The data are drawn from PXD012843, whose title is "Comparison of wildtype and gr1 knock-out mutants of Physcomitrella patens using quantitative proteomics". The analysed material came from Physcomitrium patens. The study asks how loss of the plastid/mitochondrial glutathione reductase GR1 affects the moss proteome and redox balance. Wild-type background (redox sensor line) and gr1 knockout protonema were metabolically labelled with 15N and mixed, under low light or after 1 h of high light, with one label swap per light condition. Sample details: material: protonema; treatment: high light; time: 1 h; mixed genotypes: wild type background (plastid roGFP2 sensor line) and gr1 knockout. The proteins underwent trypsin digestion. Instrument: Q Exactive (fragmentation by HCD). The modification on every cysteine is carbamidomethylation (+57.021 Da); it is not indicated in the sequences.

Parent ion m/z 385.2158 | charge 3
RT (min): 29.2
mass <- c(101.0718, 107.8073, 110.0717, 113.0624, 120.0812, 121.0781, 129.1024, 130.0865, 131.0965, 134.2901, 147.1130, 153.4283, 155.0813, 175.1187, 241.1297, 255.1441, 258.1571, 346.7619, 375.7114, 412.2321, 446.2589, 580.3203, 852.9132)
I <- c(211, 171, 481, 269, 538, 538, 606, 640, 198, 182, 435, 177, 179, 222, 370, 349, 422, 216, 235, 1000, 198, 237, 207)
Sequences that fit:
1. TRPGPAQEAVK, probability 99%
Chemical formula: C49H84N16O16; Mass error: +0.4 ppm; Intensity explained: 58%; Bonds covered: 6 of 10; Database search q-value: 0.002; Protein: Charged multivesicular body protein 5 (LOC112278433, A9S7L6); Species: Physcomitrium patens; Residues whose order the peaks leave open: T1-R2, P3-G4, E8-V10
Labelled peaks: immonium Q 101.0718, y(1)-H2O 129.1024, y(1)-NH3 130.0865, y(1) 147.1130, int PG 155.0813, b(2)-NH3 241.1297, b(5)++ 255.1441, b(2) 258.1571, b(4) 412.2321, y(4) 446.2589, b(6) 580.3203